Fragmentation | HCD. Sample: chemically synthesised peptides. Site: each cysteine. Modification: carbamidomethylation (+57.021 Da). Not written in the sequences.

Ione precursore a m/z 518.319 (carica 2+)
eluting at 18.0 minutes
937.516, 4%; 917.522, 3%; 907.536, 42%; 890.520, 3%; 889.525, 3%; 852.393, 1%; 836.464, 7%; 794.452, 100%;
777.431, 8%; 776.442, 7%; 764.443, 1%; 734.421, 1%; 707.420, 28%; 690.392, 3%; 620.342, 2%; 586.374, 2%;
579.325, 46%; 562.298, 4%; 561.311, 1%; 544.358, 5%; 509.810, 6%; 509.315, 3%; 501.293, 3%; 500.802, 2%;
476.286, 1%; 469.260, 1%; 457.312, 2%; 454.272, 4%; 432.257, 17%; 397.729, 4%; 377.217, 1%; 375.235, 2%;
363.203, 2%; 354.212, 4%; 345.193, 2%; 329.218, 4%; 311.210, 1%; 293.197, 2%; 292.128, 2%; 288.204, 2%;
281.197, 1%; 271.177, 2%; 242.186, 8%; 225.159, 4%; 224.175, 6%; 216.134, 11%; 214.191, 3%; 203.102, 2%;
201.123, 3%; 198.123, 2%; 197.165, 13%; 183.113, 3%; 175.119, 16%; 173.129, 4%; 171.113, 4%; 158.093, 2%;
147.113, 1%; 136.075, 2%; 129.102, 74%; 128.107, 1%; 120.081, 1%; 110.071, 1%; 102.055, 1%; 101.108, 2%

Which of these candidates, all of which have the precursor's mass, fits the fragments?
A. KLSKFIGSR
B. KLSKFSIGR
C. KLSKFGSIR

Candidate C. The number of matched b and y ions is 12 for A, 12 for B and 14 for C.

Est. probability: 99%
Fragment assignments:
  794.45 y7
  579.33 y5
  907.54 y8
  707.42 y6
  432.26 y4
  175.12 y1
  216.13 int(SK)
  777.43 y7-NH3
  242.19 b2
  776.44 y7-H2O
  224.18 b2-H2O
  509.81 prec-NH3++
  562.30 y5-NH3
  397.73 y7++
  354.21 y6++
  173.13 int(LS-CO)
  329.22 b3
  454.27 y8++
  225.16 b2-NH3
  889.53 y8-H2O
  214.19 a2
  201.12 int(LS)
  509.32 prec-H2O++
  183.11 int(LS-H2O)
  690.39 y6-NH3
  101.11 a1
  586.37 b5-H2O
  363.20 int(SKF)
  198.12 int(SK-H2O)
  457.31 b4
  158.09 y1-NH3
  288.20 y2
  345.19 int(SKF-H2O)
  271.18 y2-NH3
  375.24 y3
  292.13 int(FGS)
  476.29 int(LSKF)
  561.31 y5-H2O
  120.08 Imm-F
  311.21 b3-H2O